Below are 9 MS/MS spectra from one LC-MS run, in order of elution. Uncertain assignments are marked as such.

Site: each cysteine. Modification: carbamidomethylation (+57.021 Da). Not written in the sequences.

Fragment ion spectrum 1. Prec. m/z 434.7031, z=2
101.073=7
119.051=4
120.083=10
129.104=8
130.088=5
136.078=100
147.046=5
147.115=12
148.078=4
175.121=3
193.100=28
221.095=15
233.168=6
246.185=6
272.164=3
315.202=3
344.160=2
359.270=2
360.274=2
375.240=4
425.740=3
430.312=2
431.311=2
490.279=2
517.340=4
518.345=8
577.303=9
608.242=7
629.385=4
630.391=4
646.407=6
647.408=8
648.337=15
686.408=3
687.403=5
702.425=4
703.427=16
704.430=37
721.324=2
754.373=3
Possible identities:
- FIDDCAK | 90%
Modified residues: only the fixed ones | Error: +13.8 ppm | Bonds covered: 3 of 6 | Residues the ladder does not order: D3-A6
Labelled peaks: y1 at 147.115, F immonium at 120.083, y5 at 608.242, a2 at 233.168, y1-NH3 at 130.088, y6 at 721.324

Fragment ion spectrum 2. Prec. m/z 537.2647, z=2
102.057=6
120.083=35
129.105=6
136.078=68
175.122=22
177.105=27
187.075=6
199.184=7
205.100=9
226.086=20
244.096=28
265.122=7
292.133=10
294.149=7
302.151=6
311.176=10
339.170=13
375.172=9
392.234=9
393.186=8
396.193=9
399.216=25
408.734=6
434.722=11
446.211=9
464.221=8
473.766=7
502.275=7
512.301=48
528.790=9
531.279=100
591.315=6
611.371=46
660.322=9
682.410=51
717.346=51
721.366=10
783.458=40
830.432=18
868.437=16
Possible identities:
- ENLGEPMQR | 99%
Modified residues: none | Error: +16.5 ppm | Bonds covered: 5 of 8 | Residues the ladder does not order: E1-N2, P6-Q8
Labelled peaks: y4 at 531.279, y6 at 717.346, b2 at 244.096, y1 at 175.122, b2-H2O at 226.086, y7 at 830.432, b3-H2O at 339.170, b4-H2O at 396.193, y5 at 660.322, a1 at 102.057
Likely co-fragmented peptide: AGYTAVISHR, charge 2, m/z 537.80; its peaks: b3 at 292.133, b4 at 393.186, y3 at 399.216, b5 at 464.221, y4 at 512.301, y5 at 611.371, y6 at 682.410, y7 at 783.458

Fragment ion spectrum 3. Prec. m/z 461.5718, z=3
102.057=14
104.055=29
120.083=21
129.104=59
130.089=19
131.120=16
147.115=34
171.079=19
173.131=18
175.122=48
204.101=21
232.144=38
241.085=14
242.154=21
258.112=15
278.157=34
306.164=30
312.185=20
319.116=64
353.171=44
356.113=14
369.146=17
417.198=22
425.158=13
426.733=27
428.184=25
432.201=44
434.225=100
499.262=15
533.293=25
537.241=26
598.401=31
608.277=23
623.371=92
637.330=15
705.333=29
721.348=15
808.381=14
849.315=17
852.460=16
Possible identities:
- ESNTVSKDDFIK | 90%
Modified residues: none | Error: +15.2 ppm | Bonds covered: 3 of 11 | Residues the ladder does not order: E1-V5, S6-K7, D8-I11
Labelled peaks: y1 at 147.115, y7++ at 426.733, F immonium at 120.083, y1-NH3 at 130.089, y7 at 852.460, y5 at 637.330, a1 at 102.057

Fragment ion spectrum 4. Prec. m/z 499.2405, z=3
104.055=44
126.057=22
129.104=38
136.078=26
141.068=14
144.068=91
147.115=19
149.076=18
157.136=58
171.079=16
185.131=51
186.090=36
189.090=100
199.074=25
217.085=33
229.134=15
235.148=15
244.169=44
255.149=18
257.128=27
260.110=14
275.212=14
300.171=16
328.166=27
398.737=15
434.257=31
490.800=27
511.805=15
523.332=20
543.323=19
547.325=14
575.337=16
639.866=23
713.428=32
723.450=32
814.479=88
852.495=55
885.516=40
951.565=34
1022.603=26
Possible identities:
- MQYVDM[Oxidation]HTWLR | 60%
Labelled peaks: M immonium at 104.055, Y immonium at 136.078, y4 at 575.337, y3-NH3++ at 229.134, b2 at 260.110

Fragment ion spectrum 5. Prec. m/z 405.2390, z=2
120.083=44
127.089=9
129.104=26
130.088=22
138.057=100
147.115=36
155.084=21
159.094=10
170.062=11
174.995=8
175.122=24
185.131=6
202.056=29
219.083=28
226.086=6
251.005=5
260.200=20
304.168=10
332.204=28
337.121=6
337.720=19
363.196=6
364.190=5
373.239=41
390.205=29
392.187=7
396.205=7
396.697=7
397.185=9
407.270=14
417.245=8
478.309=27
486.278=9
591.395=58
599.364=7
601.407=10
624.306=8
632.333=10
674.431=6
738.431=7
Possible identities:
- AM[Oxidation]LAFLK | 99%
Modified residues: oxidation on M2 | Error: +14.5 ppm | Bonds covered: 6 of 6 | Residues the ladder does not order: none
Labelled peaks: y5 at 591.395, F immonium at 120.083, p-CH4SO++ at 373.239, y1 at 147.115, b2 at 219.083, int. LAF at 332.204, y4 at 478.309, y1-H2O at 129.104, y1-NH3 at 130.088, b2-CH4SO at 155.084, y2 at 260.200, y3 at 407.270, b5-CH4SO at 486.278, y6 at 738.431, b6-CH4SO at 599.364, y6-CH4SO at 674.431

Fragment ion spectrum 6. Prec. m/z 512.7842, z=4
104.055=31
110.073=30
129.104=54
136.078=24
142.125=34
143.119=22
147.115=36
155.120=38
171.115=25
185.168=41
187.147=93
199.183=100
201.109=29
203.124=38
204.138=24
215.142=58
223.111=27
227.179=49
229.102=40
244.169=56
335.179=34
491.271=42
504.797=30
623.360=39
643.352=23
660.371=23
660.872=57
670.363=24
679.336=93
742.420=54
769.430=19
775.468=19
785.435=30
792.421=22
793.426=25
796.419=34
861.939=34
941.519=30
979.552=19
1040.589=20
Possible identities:
- ILVMDEGHLVGVGTHETLK | 90%
Modified residues: none | Error: +14.9 ppm | Bonds covered: 6 of 18 | Residues the ladder does not order: D5-L9, G11-L18
Labelled peaks: a2 at 199.183, y1-H2O at 129.104, b2 at 227.179, y1 at 147.115, y15++ at 796.419, y16++ at 861.939, M immonium at 104.055, H immonium at 110.073, y9 at 941.519, y10 at 1040.589
Likely co-fragmented peptide: SKQEIGVIGMGVMGK, charge 3, m/z 511.95; its peaks: y2 at 204.138, y3 at 335.179, y5 at 491.271, b6 at 643.352, y7 at 679.336, b7 at 742.420, y8 at 792.421

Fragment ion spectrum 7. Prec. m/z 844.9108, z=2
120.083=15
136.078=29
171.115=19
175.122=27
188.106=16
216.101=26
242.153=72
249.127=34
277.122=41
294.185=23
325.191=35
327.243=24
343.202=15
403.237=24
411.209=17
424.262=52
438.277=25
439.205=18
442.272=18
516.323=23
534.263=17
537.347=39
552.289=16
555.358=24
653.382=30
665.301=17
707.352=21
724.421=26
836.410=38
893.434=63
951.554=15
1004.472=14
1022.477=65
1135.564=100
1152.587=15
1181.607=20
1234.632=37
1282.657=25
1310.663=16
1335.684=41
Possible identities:
- NTYGTGGFLLMNTGDK | 90%
Modified residues: none | Error: +11.5 ppm | Bonds covered: 4 of 15 | Residues the ladder does not order: N1-T2, G4-T5, G6-L10, M11-K16
Labelled peaks: y11-NH3 at 1135.564, Y immonium at 136.078, b2 at 216.101, y6 at 665.301, y13 at 1310.663, a2 at 188.106, y11 at 1152.587, F immonium at 120.083

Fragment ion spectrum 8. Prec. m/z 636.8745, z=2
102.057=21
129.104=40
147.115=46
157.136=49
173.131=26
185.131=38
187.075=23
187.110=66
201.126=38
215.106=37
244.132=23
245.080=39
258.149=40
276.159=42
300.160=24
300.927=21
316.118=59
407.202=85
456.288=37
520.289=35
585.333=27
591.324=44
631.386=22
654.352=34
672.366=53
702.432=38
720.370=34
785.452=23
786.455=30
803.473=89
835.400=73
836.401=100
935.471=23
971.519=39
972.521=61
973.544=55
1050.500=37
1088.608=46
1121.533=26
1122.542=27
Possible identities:
- LADGLTALLTER | 90%
Modified residues: none | Error: +20.4 ppm | Bonds covered: 4 of 11 | Residues the ladder does not order: L1-A2, G4-L5, T6-A7, L8-R12
Labelled peaks: y7 at 803.473, a2 at 157.136, y10 at 1088.608, b2 at 185.131, b3 at 300.160, y5 at 631.386, E immonium at 102.057
Likely co-fragmented peptide: DKLVESIADVDEAIMEK, charge 3, m/z 635.67; its peaks: y1 at 147.115, b2 at 244.132, y2 at 276.159, y3 at 407.202, b4 at 456.288, y4 at 520.289, b5 at 585.333, y5 at 591.324, b6 at 672.366, y6 at 720.370, b7 at 785.452, y7 at 835.400, b9 at 971.519

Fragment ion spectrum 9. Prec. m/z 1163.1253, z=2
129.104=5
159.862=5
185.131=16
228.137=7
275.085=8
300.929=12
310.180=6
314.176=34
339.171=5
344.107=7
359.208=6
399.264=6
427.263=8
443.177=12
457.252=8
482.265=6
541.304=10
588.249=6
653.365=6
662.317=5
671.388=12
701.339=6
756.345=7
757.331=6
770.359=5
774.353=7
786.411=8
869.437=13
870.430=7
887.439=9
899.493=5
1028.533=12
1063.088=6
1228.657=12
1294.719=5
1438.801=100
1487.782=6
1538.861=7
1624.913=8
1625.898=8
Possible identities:
- LAEINCSVPITVEIDTLFYK | 99%
Modified residues: only the fixed ones | Error: +16.6 ppm | Bonds covered: 13 of 19 | Residues the ladder does not order: L1-A2, S7-V8, P9-I10, T11-V12, T16-L17, Y19-K20
Labelled peaks: y12 at 1438.801, b3 at 314.176, b2 at 185.131, b8-H2O at 869.437, y5 at 671.388, y10 at 1228.657, y8 at 1028.533, b5 at 541.304, b8 at 887.439, y3 at 457.252, int. NC at 275.085, b4 at 427.263, y14 at 1624.913, y6 at 786.411, int. IN at 228.137, b8-NH3 at 870.430, b6 at 701.339, y2 at 310.180, a4 at 399.264, y5-H2O at 653.365, b7-H2O at 770.359, y1-H2O at 129.104, y7 at 899.493

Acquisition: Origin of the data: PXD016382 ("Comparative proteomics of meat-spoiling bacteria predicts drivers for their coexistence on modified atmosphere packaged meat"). The sample: material: bacterial cells; medium: meat simulation medium; time: exponential growth phase. The protease used was trypsin. Data were collected with HCD fragmentation on Q Exactive HF-X.